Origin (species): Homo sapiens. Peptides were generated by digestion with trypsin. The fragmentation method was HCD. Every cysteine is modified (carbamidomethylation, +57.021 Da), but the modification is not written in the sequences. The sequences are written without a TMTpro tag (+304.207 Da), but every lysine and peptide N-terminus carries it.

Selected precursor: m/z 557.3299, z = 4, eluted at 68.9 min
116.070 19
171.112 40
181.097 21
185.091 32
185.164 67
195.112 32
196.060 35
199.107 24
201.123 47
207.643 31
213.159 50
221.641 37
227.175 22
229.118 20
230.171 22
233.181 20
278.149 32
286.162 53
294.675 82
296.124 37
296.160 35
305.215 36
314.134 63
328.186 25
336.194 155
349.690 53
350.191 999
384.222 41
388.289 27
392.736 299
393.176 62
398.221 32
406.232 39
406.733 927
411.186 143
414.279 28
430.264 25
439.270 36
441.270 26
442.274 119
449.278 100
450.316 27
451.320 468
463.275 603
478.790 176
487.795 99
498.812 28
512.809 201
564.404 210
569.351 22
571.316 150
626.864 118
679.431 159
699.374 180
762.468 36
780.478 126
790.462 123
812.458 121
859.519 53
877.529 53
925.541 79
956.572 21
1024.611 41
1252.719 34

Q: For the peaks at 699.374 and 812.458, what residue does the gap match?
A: The peaks are 113.084 apart, matching leucine or isoleucine (L/I) with residue mass 113.084.

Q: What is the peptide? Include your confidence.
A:
- HEQILVLDPPTDLK	firm, 99%

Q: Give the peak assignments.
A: 350.191 [b3^2]; 406.733 [b4^2]; 463.275 [b5^2]; 451.320 [y1]; 564.404 [y2]; 512.809 [b6^2]; 699.374 [b3]; 478.790 [y6-18^2]; 679.431 [y3]; 571.316 [b2]; 411.186 [internal DPPT]; 780.478 [y4]; 812.458 [b4]; 442.274 [b1]; 626.864 [b8^2]; 487.795 [y6^2]; 925.541 [b5]; 185.164 [internal LV-28]; 314.134 [internal PTD]; 859.519 [y5-18]; 286.162 [b2^2]; 877.529 [y5]; 213.159 [internal LV]; 201.123 [internal LD-28]; 1024.611 [b6]; 171.112 [internal PT-28]; 221.641 [b1^2]; 296.124 [internal PTD-18]; 762.468 [y4-18]; 305.215 [whole tag]; 439.270 [y5^2]; 296.160 [internal PPT]; 1252.719 [b8]; 398.221 [b4-17^2]; 195.112 [internal PP]; 278.149 [internal PPT-18]; 414.279 [a1]; 441.270 [internal LVLD]; 430.264 [y5-18^2]; 328.186 [internal VLD]; 199.107 [internal PT]; 569.351 [b7^2]; 227.175 [internal IL]; 181.097 [internal PT-18]; 956.572 [y6-18]; 229.118 [internal LD]

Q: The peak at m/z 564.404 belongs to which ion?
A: Ion: y2. m/z: 564.404. Corresponds to the last 2 residues (LK), charge 1+.